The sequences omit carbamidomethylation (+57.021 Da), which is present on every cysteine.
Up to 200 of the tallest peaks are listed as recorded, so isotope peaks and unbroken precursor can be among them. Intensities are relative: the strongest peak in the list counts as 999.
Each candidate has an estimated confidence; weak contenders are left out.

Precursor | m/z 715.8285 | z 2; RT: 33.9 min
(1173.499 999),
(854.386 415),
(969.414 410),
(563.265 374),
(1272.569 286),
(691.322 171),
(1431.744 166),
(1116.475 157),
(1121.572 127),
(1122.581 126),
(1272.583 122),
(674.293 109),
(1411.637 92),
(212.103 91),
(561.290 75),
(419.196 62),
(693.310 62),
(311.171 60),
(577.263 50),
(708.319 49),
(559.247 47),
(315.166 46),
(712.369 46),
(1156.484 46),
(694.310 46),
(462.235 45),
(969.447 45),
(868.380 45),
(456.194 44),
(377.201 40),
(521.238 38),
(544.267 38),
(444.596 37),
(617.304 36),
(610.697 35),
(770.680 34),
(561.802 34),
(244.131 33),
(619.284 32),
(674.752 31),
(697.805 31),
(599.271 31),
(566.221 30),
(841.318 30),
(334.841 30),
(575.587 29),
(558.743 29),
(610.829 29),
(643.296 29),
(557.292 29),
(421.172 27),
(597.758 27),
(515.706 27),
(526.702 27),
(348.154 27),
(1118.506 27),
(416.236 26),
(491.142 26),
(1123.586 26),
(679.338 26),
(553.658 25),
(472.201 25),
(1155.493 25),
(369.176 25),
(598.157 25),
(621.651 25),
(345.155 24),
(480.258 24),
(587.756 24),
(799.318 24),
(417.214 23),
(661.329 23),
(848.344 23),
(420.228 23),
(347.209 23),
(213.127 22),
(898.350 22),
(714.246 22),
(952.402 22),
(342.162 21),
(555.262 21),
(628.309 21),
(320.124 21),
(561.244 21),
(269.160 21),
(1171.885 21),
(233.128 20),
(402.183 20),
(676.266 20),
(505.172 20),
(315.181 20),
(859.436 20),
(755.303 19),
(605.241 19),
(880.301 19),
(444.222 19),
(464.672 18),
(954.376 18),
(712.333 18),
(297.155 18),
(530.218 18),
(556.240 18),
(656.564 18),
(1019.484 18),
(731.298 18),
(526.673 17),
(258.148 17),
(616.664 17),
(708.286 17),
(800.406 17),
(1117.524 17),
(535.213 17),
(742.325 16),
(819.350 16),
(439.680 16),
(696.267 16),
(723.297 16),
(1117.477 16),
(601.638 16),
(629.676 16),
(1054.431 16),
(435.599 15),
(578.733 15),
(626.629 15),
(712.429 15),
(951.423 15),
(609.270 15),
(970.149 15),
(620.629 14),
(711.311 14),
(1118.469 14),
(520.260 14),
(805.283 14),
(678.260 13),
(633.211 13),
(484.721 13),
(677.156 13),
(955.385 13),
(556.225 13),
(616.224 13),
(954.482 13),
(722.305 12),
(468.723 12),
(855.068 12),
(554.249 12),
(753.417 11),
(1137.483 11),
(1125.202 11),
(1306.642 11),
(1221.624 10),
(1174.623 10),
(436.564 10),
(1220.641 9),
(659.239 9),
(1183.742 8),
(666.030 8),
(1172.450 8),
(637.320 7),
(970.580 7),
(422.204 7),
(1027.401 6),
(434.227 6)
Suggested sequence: SAVGFDYQGETEK (90%)
Mods: none
Formula: C62H91N15O24
Calculated monoisotopic mass: 1429.6361 Da
Mass error: +4.4 ppm
Explained intensity: 48%
Bonds covered: 9 of 12
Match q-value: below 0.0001
Protein match: Src substrate cortactin (CTTN, Q1RMR3)
Location: 172-184
Organism: Bos taurus
Precursor neutral mass: 1429.642 Da
Order taken from the database: S1-A2, G9-E10, E12-K13
Annotated peaks: 297.155 b4-H2O+, 315.166 b4+, 320.124 int GFD, 377.201 y3+, 444.222 b5-H2O+, 462.235 b5+, 558.743 y9++, 559.247 b6-H2O+, 563.265 y5+, 577.263 b6+, 674.293 y6-NH3+, 691.322 y6+, 722.305 b7-H2O+, 854.386 y7+, 868.380 b8+, 969.414 y8+, 1054.431 b10+, 1116.475 y9+, 1117.477 y9+ isotope, 1137.483 b11-H2O+, 1155.493 b11+, 1156.484 y10-NH3+, 1173.499 y10+, 1272.569 y11+

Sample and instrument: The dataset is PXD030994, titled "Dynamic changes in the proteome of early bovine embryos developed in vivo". The sample originates from Bos taurus. Experimental condition: strain: Holstein (donor dams); material: pooled embryos; setting: developed in vivo; time: blastocyst. Enzyme used for proteolysis: trypsin. Spectra from timsTOF Pro.